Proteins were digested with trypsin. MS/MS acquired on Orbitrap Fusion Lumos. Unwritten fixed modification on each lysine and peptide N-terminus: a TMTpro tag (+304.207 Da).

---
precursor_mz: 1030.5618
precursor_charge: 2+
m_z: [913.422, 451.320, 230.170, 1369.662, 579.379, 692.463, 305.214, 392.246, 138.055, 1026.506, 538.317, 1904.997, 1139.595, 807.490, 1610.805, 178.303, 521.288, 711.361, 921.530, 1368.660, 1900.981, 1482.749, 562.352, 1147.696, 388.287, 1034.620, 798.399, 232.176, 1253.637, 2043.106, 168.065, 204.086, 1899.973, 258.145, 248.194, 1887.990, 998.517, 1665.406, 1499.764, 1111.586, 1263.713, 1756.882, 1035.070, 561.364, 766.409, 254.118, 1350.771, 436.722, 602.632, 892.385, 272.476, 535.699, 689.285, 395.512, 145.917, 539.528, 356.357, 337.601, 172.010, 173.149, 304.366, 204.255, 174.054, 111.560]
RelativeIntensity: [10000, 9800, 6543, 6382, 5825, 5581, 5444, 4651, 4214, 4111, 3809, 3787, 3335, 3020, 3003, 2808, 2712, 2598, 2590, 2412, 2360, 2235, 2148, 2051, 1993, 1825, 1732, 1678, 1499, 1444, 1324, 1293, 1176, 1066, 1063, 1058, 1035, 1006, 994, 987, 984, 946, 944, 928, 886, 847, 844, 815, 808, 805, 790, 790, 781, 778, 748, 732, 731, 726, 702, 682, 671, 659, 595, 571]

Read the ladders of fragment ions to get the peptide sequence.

The precursor's neutral mass is 2059.109 Da, given m/z 1030.5618 and charge 2+.

y series | from C-terminus | start H2O + H+ (19.018):
y1 451.320: +432.302 = K(+304.21)
y2 579.379: +128.059 = Q
y3 692.463: +113.084 = L/I
y4 807.490: +115.027 = D
y5 921.530: +114.040 = N
y6 1034.620: +113.090 = L/I
y7 1147.696: +113.076 = L/I
Interval from the last y ion to the full peptide (MH+): 912.42 = a gap, left open

b ladder as read from the N-terminus, with a proton (1.007) as the base:
b1 392.246: +391.239 = S with the terminal +304.21
b2 521.288: +129.042 = E
b3 711.361: +190.073 = W(+3.99)
b4 798.399: +87.038 = S
b5 913.422: +115.023 = D
b6 1026.506: +113.084 = L/I
b7 1139.595: +113.089 = L/I
b8 1253.637: +114.042 = N
b9 1368.660: +115.023 = D
Beyond the last b ion, up to the whole peptide (MH+, less water): 673.45 = a gap, left open

The assignment is SEW[Trp->Kynurenin]SDLLNDLQK, and calculation gives its mass as 2059.108 Da. The masses do not tell L from I, so that choice is not read from the ladders.

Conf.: strong, 90%
Ion assignments: 451.320: y1, 579.379: y2, 692.463: y3, 807.490: y4, 921.530: y5, 1034.620: y6, 1147.696: y7, 392.246: b1, 521.288: b2, 711.361: b3, 798.399: b4, 913.422: b5, 1026.506: b6, 1139.595: b7, 1253.637: b8, 1368.660: b9, 561.364: y2-H2O, 562.352: y2-NH3, 998.517: a6, 305.214: whole tag